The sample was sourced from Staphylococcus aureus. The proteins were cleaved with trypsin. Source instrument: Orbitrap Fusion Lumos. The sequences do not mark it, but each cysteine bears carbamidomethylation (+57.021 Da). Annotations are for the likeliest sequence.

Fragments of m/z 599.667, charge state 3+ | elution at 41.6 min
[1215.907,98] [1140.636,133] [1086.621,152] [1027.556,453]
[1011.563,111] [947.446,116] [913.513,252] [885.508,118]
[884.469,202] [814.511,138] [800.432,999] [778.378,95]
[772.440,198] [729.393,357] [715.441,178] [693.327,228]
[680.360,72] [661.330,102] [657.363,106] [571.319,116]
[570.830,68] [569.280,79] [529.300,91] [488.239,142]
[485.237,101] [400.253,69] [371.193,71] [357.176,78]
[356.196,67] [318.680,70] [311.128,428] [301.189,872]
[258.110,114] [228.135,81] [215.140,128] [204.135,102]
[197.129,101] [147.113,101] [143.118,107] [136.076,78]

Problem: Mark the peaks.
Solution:
b8: 800.432
y3: 301.189
b10: 1027.556
b7: 729.393
b9: 913.513
y8: 884.469
b11: 1140.636
b5: 571.319
internal QE: 258.110
y6: 657.363
y2: 204.135
y1: 147.113
internal NLQE: 485.237
internal VP: 197.129
y5: 529.300
internal LN: 228.135
internal QEV: 357.176
internal LQE: 371.193
y4: 400.253
b11++: 570.830
b7-H2O++: 356.196

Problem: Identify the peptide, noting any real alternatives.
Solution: RVIDSTGALNLQEVPGK, 0.99